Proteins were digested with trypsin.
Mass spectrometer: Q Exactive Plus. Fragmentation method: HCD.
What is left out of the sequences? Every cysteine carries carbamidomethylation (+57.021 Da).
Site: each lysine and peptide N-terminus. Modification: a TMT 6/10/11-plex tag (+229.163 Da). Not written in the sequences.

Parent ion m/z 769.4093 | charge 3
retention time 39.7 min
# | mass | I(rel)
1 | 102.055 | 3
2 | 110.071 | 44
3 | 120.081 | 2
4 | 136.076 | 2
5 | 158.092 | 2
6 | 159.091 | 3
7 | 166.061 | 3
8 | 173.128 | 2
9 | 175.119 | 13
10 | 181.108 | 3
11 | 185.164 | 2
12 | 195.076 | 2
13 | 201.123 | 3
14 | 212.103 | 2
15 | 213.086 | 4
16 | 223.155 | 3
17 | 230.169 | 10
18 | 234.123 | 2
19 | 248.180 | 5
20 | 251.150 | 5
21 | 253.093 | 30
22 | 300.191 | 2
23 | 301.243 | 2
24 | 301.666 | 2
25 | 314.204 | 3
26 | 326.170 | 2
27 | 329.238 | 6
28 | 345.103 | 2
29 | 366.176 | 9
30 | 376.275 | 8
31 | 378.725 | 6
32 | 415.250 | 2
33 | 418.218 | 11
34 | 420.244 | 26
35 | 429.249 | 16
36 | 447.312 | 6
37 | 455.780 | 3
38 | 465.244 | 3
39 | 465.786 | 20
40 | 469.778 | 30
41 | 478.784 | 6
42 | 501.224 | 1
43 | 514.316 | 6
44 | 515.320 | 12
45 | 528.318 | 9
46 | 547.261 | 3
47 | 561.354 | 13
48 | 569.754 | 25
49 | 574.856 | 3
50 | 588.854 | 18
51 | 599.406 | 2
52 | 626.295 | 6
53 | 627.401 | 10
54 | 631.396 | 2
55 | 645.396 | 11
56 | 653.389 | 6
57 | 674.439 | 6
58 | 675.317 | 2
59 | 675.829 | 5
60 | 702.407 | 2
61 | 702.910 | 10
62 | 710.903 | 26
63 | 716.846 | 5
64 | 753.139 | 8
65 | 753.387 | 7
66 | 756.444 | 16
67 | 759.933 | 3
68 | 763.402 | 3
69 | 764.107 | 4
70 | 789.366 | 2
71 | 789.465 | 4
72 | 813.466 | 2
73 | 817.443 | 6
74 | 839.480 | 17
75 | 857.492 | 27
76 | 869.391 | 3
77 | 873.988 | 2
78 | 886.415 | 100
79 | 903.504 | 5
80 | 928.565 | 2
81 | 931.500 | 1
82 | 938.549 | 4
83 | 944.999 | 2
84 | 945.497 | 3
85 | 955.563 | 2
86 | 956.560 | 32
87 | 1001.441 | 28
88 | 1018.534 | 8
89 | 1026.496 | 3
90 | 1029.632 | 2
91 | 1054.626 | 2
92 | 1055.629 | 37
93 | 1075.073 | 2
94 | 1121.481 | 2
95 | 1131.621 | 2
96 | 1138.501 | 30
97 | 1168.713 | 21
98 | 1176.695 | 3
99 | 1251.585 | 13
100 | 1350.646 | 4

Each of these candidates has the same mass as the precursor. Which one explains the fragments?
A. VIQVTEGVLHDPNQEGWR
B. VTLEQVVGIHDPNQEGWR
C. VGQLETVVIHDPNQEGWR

Choice C, VGQLETVVIHDPNQEGWR.

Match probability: 99%
Annotation: {"102.055": "immonium E", "110.071": "immonium H", "158.092": "y1-NH3", "159.091": "immonium W", "173.128": "internal-TV-CO", "175.119": "y1", "201.123": "internal-TV", "212.103": "internal-PN", "213.086": "internal-DP", "223.155": "internal-IH-CO", "230.169": "tag ion", "251.150": "internal-IH", "253.093": "internal-HD", "300.191": "internal-TVV", "301.243": "a1", "329.238": "b1", "366.176": "internal-IHD", "418.218": "y3", "465.244": "internal-VIHD", "501.224": "y8++", "514.316": "b3", "547.261": "y4", "569.754": "y9++", "599.406": "a4", "626.295": "y10++", "627.401": "b4", "653.389": "b10++", "675.317": "y5", "675.829": "y11++", "710.903": "b11++", "716.846": "y12-NH3++", "756.444": "b5", "763.402": "prec-H2O+++", "789.366": "y6", "839.480": "b6-H2O", "857.492": "b6", "869.391": "y7-NH3", "886.415": "y7", "928.565": "a7", "938.549": "b7-H2O", "944.999": "b15++", "945.497": "b15++ isotope", "956.560": "b7", "1001.441": "y8", "1055.629": "b8", "1121.481": "y9-NH3", "1138.501": "y9", "1168.713": "b9", "1251.585": "y10", "1350.646": "y11"}
Further peaks fit a co-eluting peptide: KVEDVFLNNDINAK, charge 3, m/z 769.45; its peaks: y1 376.275, y2 447.312, y3 561.354, y4 674.439, y5 789.465, y6 903.504, b5 1029.632, b6 1176.695